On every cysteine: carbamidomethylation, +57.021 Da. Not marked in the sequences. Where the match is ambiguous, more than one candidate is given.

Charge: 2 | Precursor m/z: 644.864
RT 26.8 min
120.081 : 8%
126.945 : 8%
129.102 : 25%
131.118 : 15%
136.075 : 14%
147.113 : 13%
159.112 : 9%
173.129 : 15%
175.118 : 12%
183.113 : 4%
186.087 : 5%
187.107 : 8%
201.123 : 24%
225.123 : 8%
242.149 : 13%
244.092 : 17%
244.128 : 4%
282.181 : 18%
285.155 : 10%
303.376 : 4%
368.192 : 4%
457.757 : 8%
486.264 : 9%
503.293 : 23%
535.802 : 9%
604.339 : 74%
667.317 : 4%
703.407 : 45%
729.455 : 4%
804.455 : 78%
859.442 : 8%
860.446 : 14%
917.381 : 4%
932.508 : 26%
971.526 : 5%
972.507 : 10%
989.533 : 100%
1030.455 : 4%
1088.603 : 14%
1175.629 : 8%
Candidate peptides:
#1 LSVGQTVTGTVAR: 99%
Calculated mass: 1287.7147 Da | Explained intensity: 76% | Bonds covered: 9 of 12 | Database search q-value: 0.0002 | Order taken from the database: G9-A12
Marked peaks: y10 (989.533); y8 (804.455); y6 (604.339); y7 (703.407); y9 (932.508); b2 (201.123); y5 (503.293); b3-H2O (282.181); a2 (173.129); y11 (1088.603); y1 (175.118); y10-NH3 (972.507); int(VGQ) (285.155); int(SV-CO) (159.112); y5-NH3 (486.264); y11-H2O++ (535.802); int(SV) (187.107); y9-H2O++ (457.757); y12 (1175.629); int(GQ) (186.087); y10-H2O (971.526); int(SVG) (244.128); b2-H2O (183.113)

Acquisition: Cleaved with trypsin. Fragmentation technique: HCD.